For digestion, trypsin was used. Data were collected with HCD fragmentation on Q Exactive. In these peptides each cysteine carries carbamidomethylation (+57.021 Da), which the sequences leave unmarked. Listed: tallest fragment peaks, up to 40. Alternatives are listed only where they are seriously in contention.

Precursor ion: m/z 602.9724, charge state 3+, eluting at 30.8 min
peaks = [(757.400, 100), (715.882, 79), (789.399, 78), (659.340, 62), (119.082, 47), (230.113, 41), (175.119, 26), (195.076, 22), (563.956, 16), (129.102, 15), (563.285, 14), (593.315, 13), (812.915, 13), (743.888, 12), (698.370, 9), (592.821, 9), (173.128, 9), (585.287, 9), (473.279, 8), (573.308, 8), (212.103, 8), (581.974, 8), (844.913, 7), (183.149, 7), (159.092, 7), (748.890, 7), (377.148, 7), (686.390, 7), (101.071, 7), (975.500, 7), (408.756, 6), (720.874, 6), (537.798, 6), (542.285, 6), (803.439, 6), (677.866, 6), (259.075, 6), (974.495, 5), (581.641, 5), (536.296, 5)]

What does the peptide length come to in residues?
Residue count: 15.

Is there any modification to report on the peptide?
Yes. Modification entry: oxidation on M3.

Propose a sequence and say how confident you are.
- TQM[Oxidation]LDQEELLASTRR: 0.99

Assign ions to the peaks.
175.119 y1
408.756 y7(2+)
473.279 y8(2+)
537.798 y9(2+)
659.340 y11(2+)
715.882 y12(2+)
789.399 y13(2+)
230.113 b2
377.148 b3
573.308 y5-NH3
686.390 y6-NH3
592.821 y10-H2O(2+)
593.315 y10-NH3(2+)
757.400 y13-CH4SO(2+)
844.913 y14-NH3(2+)
212.103 b2-H2O
581.641 p-CH4SO(3+)
101.071 imm(Q)
581.974 p-CH4SO(3+) M+1

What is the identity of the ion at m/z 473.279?
The ion observed at m/z 473.279 is y8(2+). It represents the last 8 residues (ELLASTRR), charge 2+.